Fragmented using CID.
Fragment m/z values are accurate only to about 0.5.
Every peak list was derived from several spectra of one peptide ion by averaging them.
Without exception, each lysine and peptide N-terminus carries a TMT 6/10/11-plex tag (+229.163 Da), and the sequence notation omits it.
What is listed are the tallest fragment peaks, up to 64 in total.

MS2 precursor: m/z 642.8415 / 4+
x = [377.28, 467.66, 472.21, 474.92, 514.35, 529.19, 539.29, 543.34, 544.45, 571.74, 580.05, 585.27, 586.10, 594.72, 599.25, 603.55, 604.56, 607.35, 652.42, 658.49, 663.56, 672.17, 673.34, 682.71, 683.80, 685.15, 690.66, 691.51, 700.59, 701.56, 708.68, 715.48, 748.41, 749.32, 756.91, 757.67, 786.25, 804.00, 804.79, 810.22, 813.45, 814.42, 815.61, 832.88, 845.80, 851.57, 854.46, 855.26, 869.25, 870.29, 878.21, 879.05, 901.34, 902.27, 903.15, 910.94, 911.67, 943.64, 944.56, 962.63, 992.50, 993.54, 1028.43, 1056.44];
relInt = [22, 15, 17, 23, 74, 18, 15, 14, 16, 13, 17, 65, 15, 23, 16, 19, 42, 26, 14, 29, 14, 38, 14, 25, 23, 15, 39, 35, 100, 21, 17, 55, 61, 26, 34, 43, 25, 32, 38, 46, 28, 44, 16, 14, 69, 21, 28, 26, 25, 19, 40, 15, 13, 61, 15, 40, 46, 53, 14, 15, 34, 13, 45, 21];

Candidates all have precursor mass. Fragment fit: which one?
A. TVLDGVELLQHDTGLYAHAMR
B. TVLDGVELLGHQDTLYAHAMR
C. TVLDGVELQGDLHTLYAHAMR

The answer is B. Compare the matched b and y ions: 19 for A, 25 for B and 19 for C.

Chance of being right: 99%
Peaks accounted for: 377.28 -> y3 | 514.35 -> y4 | 585.27 -> y5 | 748.41 -> y6 | 962.63 -> y8 | 539.29 -> y9(2+) | 603.55 -> y10(2+) | 672.17 -> y11(2+) | 700.59 -> y12(2+) | 756.91 -> y13(2+) | 813.45 -> y14(2+) | 878.21 -> y15(2+) | 543.34 -> b3 | 658.49 -> b4 | 715.48 -> b5 | 814.42 -> b6 | 943.64 -> b7 | 682.71 -> b11(2+) | 804.00 -> b13(2+) | 854.46 -> b14(2+) | 910.94 -> b15(2+) | 992.50 -> b16(2+) | 1028.43 -> b17(2+) | 586.10 -> y5 iso1 | 749.32 -> y6 iso1 | 815.61 -> b6 iso1